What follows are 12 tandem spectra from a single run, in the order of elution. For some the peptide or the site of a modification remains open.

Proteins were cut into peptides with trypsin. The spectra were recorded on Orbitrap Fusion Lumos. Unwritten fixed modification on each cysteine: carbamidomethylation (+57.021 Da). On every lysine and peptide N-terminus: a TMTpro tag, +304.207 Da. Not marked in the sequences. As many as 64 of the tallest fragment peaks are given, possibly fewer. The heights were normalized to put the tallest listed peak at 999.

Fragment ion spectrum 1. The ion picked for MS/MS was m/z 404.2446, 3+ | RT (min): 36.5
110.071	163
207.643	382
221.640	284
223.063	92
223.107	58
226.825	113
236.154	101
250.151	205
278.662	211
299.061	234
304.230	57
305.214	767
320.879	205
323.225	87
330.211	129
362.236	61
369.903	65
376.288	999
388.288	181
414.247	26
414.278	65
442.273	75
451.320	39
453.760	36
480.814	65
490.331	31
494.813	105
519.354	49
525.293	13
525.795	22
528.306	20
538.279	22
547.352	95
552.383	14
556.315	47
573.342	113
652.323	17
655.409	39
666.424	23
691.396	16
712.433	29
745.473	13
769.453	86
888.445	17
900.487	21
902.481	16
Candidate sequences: no reliable match

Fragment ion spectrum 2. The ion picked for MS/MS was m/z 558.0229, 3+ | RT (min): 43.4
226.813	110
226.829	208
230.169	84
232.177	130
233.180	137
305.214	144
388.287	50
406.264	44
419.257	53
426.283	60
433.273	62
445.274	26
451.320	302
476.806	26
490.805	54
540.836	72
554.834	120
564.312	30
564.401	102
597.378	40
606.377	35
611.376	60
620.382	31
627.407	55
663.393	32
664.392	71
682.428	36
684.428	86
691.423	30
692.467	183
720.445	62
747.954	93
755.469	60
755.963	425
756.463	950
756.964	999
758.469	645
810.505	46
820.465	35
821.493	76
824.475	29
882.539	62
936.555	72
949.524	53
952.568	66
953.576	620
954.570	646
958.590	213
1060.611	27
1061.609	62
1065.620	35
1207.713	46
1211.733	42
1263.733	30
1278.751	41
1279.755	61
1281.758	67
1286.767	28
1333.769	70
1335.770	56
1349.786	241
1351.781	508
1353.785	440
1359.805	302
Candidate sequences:
#1 NKEGALK: 0.90
Chemical formula: C56[13C]21H133N13[15N]6O20
Calculated mass: 1671.0501 Da
Annotated peaks: 451.32 y1 | 692.47 y4 | 305.21 tag ion | 554.83 b5²⁺ | 564.40 y2 | 426.28 b2²⁺ | 611.38 b6²⁺ | 627.41 y6²⁺ | 490.81 b3²⁺ | 419.26 b1

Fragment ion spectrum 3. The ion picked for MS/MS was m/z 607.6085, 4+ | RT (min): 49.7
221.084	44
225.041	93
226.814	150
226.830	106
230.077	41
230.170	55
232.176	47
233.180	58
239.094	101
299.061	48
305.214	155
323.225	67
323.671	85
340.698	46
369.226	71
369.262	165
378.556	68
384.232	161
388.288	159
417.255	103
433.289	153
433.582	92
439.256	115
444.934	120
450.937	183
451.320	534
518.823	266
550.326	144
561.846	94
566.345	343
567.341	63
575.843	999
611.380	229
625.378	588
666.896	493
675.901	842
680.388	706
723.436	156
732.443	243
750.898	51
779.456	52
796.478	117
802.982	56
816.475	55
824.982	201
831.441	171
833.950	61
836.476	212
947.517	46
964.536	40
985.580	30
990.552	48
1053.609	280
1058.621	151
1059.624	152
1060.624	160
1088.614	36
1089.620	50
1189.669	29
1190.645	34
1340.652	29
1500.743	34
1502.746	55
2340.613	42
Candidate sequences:
#1 KQGNNVTLQGVNDK: 0.99
Chemical formula: C86[13C]21H182N24[15N]6O32
Calculated mass: 2426.4063 Da
Annotated peaks: 575.84 b5²⁺ | 675.90 b7²⁺ | 680.39 y3 | 625.38 b6²⁺ | 451.32 y1 | 666.90 b7-H2O²⁺ | 566.35 y2 | 518.82 b4²⁺ | 732.44 b8²⁺ | 836.48 y5 | 824.98 b10²⁺ | 369.26 b1²⁺ | 723.44 b8-H2O²⁺ | 305.21 tag ion | 433.29 b2²⁺ | 796.48 b9²⁺ | 816.48 b10-NH3²⁺ | 779.46 y4 | 340.70 y3²⁺ | 947.52 y6-NH3 | 230.08 internal-ND | 964.54 y6

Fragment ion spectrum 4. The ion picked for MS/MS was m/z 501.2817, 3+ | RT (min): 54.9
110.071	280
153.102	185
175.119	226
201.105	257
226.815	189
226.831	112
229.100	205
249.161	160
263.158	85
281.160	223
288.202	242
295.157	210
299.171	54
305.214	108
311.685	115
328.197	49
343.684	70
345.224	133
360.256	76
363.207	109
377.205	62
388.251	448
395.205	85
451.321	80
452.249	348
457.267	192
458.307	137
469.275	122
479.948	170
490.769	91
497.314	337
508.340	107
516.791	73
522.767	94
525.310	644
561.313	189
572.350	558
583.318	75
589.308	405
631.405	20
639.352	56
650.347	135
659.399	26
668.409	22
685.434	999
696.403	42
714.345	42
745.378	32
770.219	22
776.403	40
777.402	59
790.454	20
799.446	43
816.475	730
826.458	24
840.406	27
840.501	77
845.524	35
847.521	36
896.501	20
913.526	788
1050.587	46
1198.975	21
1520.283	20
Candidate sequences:
#1 M(+15.99)HPMLNIAVR: 0.99
Chemical formula: C59[13C]7H113N17[15N]2O16S2
Calculated mass: 1500.8230 Da
Annotated peaks: 685.43 y6 | 913.53 y8 | 816.48 y7 | 525.31 b2-CH4SO | 572.35 y5 | 589.31 b2 | 452.25 b1 | 110.07 immonium H | 201.11 internal-PM-CO | 175.12 y1 | 295.16 b2²⁺ | 229.10 internal-PM | 457.27 y8²⁺ | 561.31 a2 | 479.95 p-CH4SO³⁺ | 458.31 y4 | 345.22 y3 | 305.21 tag ion | 522.77 b6²⁺ | 343.68 b3²⁺ | 299.17 internal-NIA | 328.20 y3-NH3 | 1050.59 y9 | 799.45 y7-NH3 | 668.41 y6-NH3 | 896.50 y8-NH3

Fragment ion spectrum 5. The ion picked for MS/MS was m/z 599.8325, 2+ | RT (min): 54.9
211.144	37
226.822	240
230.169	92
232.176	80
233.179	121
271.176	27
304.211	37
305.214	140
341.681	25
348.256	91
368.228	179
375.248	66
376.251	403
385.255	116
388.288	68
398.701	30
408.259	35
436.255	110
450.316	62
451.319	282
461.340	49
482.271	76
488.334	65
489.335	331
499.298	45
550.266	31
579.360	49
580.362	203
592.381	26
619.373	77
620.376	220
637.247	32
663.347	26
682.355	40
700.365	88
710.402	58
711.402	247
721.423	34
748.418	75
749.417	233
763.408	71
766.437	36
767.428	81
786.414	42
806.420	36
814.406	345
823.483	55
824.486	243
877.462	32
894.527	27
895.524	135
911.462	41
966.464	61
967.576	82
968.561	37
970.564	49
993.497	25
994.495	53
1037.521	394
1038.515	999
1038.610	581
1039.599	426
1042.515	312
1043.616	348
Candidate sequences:
#1 MYTNPLR: 0.90
Chemical formula: C47[13C]7H88N12[15N]2O14S
Calculated mass: 1197.6501 Da
Annotated peaks: 814.41 b4 | 368.23 y3-NH3 | 305.21 tag ion | 385.26 y3 | 436.26 b1 | 700.37 b3 | 482.27 y4-NH3 | 763.41 y6 | 499.30 y4 | 786.41 a4 | 911.46 b5 | 682.36 b3-H2O | 408.26 a1 | 271.18 y2-NH3

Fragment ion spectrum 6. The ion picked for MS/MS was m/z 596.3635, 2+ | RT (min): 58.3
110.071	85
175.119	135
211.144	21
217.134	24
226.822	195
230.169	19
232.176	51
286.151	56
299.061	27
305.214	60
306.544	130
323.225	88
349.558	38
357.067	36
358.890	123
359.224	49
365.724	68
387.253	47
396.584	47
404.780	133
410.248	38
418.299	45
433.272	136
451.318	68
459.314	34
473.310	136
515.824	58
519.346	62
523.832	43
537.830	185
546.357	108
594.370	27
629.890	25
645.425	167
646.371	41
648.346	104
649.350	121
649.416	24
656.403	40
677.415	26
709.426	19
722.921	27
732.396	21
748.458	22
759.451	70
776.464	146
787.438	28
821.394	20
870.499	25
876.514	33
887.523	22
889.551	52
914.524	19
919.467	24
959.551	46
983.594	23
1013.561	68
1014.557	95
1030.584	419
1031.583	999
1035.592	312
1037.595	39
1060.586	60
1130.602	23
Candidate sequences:
#1 QIVMLQR: 0.80
Annotated peaks: 645.43 b3 | 776.46 b4 | 433.27 b1 | 175.12 y1 | 546.36 b2 | 759.45 y6 | 305.21 tag ion | 286.15 y2-NH3 | 889.55 b5 | 646.37 y5

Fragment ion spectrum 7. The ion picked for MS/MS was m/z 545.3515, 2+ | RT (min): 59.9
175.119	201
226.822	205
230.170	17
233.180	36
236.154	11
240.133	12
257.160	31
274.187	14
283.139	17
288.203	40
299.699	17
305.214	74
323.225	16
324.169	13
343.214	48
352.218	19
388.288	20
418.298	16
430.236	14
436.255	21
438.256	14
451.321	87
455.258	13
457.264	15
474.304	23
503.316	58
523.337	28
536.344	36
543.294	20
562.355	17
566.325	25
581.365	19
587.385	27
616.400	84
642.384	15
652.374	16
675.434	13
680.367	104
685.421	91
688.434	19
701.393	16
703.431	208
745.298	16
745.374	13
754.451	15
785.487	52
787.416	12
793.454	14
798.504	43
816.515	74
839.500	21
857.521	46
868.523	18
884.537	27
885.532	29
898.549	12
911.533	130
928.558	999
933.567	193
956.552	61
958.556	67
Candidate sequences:
#1 TPLSVLR: 0.60
#2 LVADLVR: 0.05
The evidence is split between these peptides.
Annotated peaks (top candidate): 703.43 b4 | 175.12 y1 | 685.42 b4-H2O | 616.40 b3 | 305.21 tag ion | 503.32 b2 | 288.20 y2 | 536.34 p-H2O²⁺ | 587.39 y5 | 474.30 y4 | 675.43 a4

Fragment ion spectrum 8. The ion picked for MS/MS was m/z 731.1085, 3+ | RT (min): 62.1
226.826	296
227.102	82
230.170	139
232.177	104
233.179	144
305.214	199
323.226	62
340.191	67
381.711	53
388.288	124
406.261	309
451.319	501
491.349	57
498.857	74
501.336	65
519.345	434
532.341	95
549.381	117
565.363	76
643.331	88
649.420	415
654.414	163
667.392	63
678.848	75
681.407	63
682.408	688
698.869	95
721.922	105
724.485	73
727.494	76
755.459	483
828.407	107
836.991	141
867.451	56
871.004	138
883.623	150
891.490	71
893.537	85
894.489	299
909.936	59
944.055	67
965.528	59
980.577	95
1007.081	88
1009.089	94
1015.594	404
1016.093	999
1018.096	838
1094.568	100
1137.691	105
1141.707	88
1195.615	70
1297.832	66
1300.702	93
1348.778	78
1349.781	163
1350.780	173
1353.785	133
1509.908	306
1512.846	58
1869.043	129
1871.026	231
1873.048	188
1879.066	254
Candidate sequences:
#1 DVYHQFITKK: 0.20
#2 VARAVEEGARVALGGK: 0.10
The evidence is split between these peptides.
Annotated peaks (top candidate): 451.32 y1 | 305.21 tag ion | 883.62 y2 | 836.99 y8²⁺ | 871.00 b9²⁺ | 549.38 y4²⁺ | 1094.57 b6

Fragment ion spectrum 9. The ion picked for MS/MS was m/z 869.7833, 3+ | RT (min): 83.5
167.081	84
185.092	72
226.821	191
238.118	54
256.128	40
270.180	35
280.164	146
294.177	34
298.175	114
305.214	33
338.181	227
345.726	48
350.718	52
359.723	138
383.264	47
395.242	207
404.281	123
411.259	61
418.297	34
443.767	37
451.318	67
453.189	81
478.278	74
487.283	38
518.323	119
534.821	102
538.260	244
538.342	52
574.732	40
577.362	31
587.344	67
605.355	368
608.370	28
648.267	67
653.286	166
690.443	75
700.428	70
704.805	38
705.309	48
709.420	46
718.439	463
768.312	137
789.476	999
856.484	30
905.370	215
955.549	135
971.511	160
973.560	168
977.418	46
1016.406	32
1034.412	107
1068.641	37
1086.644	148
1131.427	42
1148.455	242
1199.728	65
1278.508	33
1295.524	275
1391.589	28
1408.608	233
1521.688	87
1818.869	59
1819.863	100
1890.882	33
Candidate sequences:
#1 VNSIAPSLILFNEHDDAEYR: 0.99
Chemical formula: C110[13C]7H180N28[15N]2O37
Calculated mass: 2606.3301 Da
Annotated peaks: 789.48 b5 | 718.44 b4 | 605.36 b3 | 1295.52 y10 | 538.26 y4 | 1148.46 y9 | 1408.61 y11 | 338.18 y2 | 905.37 y7 | 973.56 b7 | 653.29 y5 | 1086.64 b8 | 280.16 internal-PSL-H2O | 768.31 y6 | 955.55 b7-H2O | 404.28 b1 | 518.32 b2 | 298.18 internal-PSL | 1034.41 y8 | 1819.86 y15 isotope | 1521.69 y12 | 167.08 internal-PS-H2O | 453.19 y7²⁺ | 690.44 a4 | 185.09 internal-PS | 700.43 b4-H2O | 587.34 b3-H2O | 648.27 y10²⁺ | 1199.73 b9 | 411.26 internal-PSLI | 1818.87 y15 | 238.12 internal-APS-H2O | 705.31 y11²⁺ isotope | 1131.43 y9-NH3 | 256.13 internal-APS | 574.73 y9²⁺ | 704.81 y11²⁺ | 1068.64 b8-H2O | 305.21 tag ion | 1278.51 y10-NH3 | 1016.41 y8-H2O | 577.36 a3 | 1391.59 y11-NH3

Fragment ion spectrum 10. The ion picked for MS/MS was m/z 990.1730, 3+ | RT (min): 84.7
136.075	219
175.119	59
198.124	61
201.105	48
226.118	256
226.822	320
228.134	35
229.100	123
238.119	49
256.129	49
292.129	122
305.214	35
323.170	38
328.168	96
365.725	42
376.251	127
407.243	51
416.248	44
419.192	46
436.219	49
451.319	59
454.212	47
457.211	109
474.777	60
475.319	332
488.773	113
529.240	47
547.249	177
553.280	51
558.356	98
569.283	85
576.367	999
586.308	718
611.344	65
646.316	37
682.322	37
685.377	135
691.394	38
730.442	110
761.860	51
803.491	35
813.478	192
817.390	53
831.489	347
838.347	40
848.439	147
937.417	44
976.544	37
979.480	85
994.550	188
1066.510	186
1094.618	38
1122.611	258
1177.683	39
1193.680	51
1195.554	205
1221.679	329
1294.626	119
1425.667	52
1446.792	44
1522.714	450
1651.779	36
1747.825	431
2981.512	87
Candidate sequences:
#1 AVTPGTYQVPQPMVESMYVPQWR: 0.99
Chemical formula: C129[13C]7H207N31[15N]2O37S2
Calculated mass: 2967.4948 Da
Annotated peaks: 576.37 b3 | 586.31 y4 | 1522.71 y12 | 1747.83 y14 | 831.49 b6 | 475.32 b2 | 1221.68 b9 | 1122.61 b8 | 226.12 internal-PQ | 136.08 immonium Y | 1195.55 y9 | 813.48 b6-H2O | 994.55 b7 | 1066.51 y8 | 547.25 internal-PGTYQ | 848.44 y6 | 685.38 y5 | 376.25 b1 | 229.10 internal-PM | 292.13 internal-YQ | 1294.63 y10 | 730.44 b5 | 457.21 internal-PMVE | 558.36 b3-H2O | 328.17 internal-PMV | 979.48 y7 | 569.28 y4-NH3 | 198.12 internal-PQ-CO | 175.12 y1 | 1425.67 y11 | 553.28 internal-PQPMV | 1193.68 a9 | 761.86 y12²⁺ | 256.13 internal-TPG | 238.12 internal-TPG-H2O | 201.11 internal-PM-CO | 454.21 internal-PQPM | 419.19 internal-PGTY | 1446.79 b11 | 323.17 internal-PQP | 1094.62 a8 | 682.32 internal-PQPMVE | 976.54 b7-H2O | 646.32 internal-PGTYQV | 228.13 internal-QV | 305.21 tag ion | 803.49 a6

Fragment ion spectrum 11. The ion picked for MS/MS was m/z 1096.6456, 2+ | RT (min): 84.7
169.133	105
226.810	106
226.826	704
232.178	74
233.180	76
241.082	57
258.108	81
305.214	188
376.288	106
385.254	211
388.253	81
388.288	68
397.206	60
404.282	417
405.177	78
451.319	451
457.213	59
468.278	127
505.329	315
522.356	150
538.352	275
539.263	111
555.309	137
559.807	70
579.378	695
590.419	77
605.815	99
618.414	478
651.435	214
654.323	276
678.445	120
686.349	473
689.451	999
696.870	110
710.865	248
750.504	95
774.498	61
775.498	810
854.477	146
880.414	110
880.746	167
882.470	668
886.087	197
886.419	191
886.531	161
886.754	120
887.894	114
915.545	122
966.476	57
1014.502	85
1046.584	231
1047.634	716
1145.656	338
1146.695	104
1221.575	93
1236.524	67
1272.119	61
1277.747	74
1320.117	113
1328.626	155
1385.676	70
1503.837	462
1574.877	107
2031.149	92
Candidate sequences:
#1 VTLAPEMVPAEVISK: 0.99
Chemical formula: C87[13C]14H172N18[15N]4O28S
Calculated mass: 2191.2783 Da
Annotated peaks: 689.45 b4 | 1047.63 y7 | 618.41 b3 | 1503.84 y11 | 451.32 y1 | 404.28 b1 | 1145.66 b8 | 505.33 b2 | 538.35 y2 | 1046.58 b7 | 651.44 y3 | 305.21 tag ion | 915.55 b6 | 1574.88 y12 | 376.29 a1 | 1146.70 y8 | 750.50 y4 | 590.42 a3 | 1277.75 y9 | 397.21 internal-VPAE | 457.21 internal-PEMV

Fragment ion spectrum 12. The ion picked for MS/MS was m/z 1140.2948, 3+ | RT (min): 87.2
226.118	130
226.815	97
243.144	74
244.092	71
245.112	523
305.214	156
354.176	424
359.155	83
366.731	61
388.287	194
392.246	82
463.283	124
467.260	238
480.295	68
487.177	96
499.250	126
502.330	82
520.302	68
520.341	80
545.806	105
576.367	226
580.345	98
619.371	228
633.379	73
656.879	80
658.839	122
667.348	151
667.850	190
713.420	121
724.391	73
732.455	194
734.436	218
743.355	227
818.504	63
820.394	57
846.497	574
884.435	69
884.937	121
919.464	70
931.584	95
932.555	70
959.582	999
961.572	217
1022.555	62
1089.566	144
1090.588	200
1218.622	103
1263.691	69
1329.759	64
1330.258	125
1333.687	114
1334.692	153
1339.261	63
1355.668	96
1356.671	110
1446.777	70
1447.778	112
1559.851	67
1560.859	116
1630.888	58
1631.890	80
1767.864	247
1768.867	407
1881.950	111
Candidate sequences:
#1 GGTVLNIPQQLILPDTVHEGIVINSAEMR: 0.90
Chemical formula: C144[13C]7H253N39[15N]2O46S
Calculated mass: 3417.8615 Da
Annotated peaks: 959.58 b7 | 846.50 b6 | 245.11 y4-NH3²⁺ | 354.18 internal-PQQ | 1768.87 y16 isotope | 1767.86 y16 | 467.26 internal-IPQQ | 619.37 b4 | 732.46 b5 | 305.21 tag ion | 1089.57 y10 | 884.94 y16²⁺ isotope | 1356.67 y12 isotope | 1218.62 y11 | 580.35 internal-PQQLI | 1355.67 y12 | 931.58 a7 | 919.46 y8 | 884.44 y16²⁺ | 520.30 b3 | 818.50 a6 | 820.39 y7